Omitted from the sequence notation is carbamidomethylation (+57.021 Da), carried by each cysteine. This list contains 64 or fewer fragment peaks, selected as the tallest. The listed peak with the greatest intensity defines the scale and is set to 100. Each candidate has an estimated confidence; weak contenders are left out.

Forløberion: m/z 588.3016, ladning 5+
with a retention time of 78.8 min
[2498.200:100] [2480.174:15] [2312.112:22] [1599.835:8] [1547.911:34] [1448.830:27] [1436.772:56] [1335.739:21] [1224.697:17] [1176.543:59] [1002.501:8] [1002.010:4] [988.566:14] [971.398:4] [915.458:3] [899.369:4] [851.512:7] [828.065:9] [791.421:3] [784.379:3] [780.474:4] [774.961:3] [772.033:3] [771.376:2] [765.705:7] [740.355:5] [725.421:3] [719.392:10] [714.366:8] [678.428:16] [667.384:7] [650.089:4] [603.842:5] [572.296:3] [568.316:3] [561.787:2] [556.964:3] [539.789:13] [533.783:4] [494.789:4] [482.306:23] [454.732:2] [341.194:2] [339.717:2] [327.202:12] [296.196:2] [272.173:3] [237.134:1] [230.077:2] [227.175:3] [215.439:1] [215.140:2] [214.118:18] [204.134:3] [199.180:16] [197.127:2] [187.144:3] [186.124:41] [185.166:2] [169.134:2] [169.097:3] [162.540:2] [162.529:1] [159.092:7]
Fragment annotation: 2498.200: y22; 1436.772: y13; 186.124: a2; 2312.112: y21; 214.118: b2; 1224.697: y11; 199.180: internal II-CO; 2480.174: y22-H2O; 988.566: y9; 327.202: b3; 1599.835: y14; 159.092: W immonium; 851.512: y8; 667.384: y6; 1002.010: y18^2+; 494.789: y9^2+; 780.474: y7; 791.421: y14-H2O^2+; 568.316: y5; 227.175: internal II; 204.134: y2; 771.376: y21^3+; 341.194: y3; 237.134: internal VH
Leading candidate: NVIIWGN[+0.9840]HSSTQYPDVHHAIVNLHGK
Reliability: likely
Could also be: NVIIWGNHSSTQ[+0.9840]YPDVHHAIVNLHGK, long shot
The peaks do not settle the modification site.
From protein: Malate dehydrogenase (LOC113044009, A0A6P6JI65); Precursor neutral mass: 2936.472 Da

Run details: The sample was obtained from Carassius carassius. Brain tissue lysed, acetone-precipitated, reduced, alkylated and trypsin-digested; phosphopeptides enriched on TiO2; nano-LC C18 50 cm, 180 min gradient; Q Exactive data-dependent top-10 HCD, label-free quantitation. Proteins were digested with trypsin. Measured on Q Exactive.